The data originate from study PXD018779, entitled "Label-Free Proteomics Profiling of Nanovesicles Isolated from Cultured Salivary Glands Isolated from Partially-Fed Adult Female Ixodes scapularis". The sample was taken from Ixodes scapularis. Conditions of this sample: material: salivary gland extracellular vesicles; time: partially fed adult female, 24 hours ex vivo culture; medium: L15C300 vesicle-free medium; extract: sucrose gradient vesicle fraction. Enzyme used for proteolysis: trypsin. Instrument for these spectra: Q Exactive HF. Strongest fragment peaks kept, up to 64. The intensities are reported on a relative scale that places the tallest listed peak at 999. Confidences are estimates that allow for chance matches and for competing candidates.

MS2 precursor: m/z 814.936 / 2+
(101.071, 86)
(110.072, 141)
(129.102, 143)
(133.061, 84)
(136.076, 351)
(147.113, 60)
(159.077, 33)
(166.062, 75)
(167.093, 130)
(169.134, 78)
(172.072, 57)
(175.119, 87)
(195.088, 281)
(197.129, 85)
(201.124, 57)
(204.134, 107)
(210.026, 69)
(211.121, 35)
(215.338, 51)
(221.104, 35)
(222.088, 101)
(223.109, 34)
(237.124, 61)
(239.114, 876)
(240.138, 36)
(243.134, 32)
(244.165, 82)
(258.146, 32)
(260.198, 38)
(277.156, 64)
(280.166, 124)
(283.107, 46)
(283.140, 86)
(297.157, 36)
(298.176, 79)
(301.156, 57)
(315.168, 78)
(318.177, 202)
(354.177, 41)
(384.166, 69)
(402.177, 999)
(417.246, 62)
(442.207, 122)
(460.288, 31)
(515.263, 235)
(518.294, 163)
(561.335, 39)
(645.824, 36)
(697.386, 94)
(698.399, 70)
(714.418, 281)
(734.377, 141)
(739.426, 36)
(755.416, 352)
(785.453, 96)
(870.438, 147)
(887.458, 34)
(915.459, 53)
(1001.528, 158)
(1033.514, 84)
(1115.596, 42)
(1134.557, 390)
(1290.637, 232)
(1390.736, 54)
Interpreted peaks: 147.113 y(1) +K | 204.134 y(2) +G | 318.177 y(3) +N | 417.246 y(4) +V | 518.294 y(5) +T | 714.418 y(7) +PV | 785.453 y(8) +A | 1001.528 y(10) +SE | 239.114 b(2) +TH | 402.177 b(3) +Y | 515.263 b(4) +L | 915.459 b(8) | 129.102 y(1)-H2O | 697.386 y(7)-NH3 | 221.104 b(2)-H2O | 384.166 b(3)-H2O | 211.121 a(2) | 887.458 a(8) | 169.134 int. PV-CO | 172.072 int. NG | 197.129 int. PV | 201.124 int. IS | 277.156 int. YL | 280.166 int. PVT-H2O | 297.157 int. TVN-H2O | 298.176 int. PVT | 315.168 int. TVN | 110.072 Imm-H | 136.076 Imm-Y
Top hit: THYLISEAPVTVNGK
Confidence: secure, 99%
Molecular formula: C73H117N19O23
Monoisotopic mass: 1627.8570 Da
Backbone bonds with an ion: 11 of 14
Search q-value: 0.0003
Measured neutral mass: 1627.857 Da
Order taken from the database: T1-H2, S6-E7, P9-V10